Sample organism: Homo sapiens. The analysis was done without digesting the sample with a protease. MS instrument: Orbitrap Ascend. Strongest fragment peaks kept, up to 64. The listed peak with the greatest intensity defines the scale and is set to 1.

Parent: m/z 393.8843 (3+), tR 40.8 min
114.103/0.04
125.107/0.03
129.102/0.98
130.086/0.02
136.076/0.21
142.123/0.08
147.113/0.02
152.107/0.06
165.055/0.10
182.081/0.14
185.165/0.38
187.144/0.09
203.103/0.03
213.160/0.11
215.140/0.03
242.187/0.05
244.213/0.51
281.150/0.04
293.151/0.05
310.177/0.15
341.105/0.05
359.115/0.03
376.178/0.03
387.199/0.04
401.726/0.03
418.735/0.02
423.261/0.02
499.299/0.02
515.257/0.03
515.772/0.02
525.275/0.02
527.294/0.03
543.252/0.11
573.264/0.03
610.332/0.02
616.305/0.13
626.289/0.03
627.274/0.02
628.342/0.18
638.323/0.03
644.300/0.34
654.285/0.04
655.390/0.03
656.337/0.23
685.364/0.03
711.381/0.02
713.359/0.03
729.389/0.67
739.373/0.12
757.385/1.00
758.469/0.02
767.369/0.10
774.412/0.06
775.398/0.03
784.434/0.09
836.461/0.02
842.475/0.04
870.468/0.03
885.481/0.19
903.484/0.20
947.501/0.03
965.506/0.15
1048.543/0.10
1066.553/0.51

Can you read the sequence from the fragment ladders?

Neutral precursor mass: 1178.631 Da, from m/z 393.8843 at charge 3+.

Reading the y ions from the C-terminus, with water plus a proton (19.018) as the start:
y1 182.081: +163.063 = Y
y2 310.177: +128.096 = K
y3 423.261: +113.084 = L/I
y? 836.461: +413.200 = a gap (residues unknown)
y? 965.506: +129.045 = E
y? 1066.553: +101.047 = T
Interval from the last y ion to the full peptide (MH+): 113.09 = L/I

For the b series, read from the N-terminus and start from a proton (1.007):
b2 215.140: +214.133 = tentatively L/I + T, order unknown
b? 757.385: +542.245 = a gap (residues unknown)
b? 870.468: +113.083 = L/I
From the last b ion up to MH+ less water: 291.16 = tentatively K + Y, order unknown

What the steps support is LTE[413.200]LKY; they leave the rest open. L stands for leucine or isoleucine, which have the same mass.

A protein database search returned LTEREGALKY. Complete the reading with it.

413.200 Da is REGA, whose residues add up to 413.202.
Peptide mass: 1178.630 Da (calculated).

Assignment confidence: secure, 99%
Identified fragments:
757.385: b7
729.389: a7
1066.553: y9
136.076: Imm-Y
310.177: y2
965.506: y8
182.081: y1
739.373: b7-H2O
1048.543: y9-H2O
187.144: a2
293.151: y2-NH3
842.475: a8
387.199: TER internal
947.501: y8-H2O
215.140: b2
870.468: b8
836.461: y7
418.735: y7++
423.261: y3